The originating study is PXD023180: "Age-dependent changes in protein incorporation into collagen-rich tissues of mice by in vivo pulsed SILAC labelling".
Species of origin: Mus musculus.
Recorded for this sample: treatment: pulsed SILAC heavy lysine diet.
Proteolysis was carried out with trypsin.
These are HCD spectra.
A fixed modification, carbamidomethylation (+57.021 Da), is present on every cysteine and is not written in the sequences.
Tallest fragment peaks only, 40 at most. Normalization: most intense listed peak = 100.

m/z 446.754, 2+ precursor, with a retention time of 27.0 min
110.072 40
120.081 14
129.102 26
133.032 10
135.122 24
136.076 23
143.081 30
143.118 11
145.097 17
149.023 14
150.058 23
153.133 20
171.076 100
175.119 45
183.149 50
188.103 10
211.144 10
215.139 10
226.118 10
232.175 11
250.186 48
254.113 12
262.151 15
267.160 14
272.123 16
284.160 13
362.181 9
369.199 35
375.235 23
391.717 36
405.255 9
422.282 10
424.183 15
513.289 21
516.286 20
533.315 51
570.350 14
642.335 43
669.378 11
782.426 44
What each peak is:
150.058 y1
405.255 b4
533.315 b5
267.160 b5²⁺
516.286 b5-NH3
Top hit: K(+6.02)AQAQPIM (likely)